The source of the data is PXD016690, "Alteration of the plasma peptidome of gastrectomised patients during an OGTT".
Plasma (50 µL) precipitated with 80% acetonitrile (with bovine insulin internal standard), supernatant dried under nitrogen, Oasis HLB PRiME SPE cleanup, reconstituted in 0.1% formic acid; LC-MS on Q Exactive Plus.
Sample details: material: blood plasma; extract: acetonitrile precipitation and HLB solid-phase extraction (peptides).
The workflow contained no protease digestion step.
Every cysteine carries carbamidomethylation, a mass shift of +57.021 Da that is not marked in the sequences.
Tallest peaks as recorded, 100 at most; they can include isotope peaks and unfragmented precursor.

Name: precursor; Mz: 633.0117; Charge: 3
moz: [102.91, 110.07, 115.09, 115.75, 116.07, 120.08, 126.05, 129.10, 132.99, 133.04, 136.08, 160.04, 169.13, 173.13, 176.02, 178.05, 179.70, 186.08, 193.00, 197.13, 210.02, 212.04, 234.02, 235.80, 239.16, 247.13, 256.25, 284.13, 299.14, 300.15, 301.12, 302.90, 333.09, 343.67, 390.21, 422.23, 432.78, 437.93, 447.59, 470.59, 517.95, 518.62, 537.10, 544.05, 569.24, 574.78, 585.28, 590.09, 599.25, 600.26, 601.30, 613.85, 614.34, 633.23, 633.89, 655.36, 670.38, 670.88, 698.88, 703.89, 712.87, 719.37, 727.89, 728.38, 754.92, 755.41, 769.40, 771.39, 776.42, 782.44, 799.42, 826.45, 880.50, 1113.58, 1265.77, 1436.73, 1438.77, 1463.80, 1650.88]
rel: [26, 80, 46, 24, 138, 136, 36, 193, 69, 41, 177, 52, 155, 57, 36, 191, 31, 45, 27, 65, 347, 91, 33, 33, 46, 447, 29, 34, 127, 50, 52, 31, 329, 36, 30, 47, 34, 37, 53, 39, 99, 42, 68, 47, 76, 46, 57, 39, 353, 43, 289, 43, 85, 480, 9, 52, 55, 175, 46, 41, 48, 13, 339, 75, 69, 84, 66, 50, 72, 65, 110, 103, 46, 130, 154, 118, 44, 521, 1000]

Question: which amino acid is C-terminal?
Aspartate, symbol D.

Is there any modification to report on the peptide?
Nope.

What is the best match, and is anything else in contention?
ARGHYTIGKEIIDPVLD [0.99]

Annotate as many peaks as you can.
imm H 110.07 | imm Y 136.08 | y2 247.13 | b6^2 343.67 | b4 422.23 | b5 585.28 | b11^2 613.85 | b12^2 670.38 | b13-NH3^2 719.37 | b13^2 727.89 | b14^2 776.42 | b7 799.42 | y15-H2O^2 826.45 | b10 1113.58 | b13-H2O 1436.73 | b15 1650.88

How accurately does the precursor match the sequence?
The calculated m/z equals 633.0108; accordingly, the error equals +1.5 ppm.

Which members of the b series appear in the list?
b4, b5, b6, b7, b10, b11, b12, b13, b14 and b15.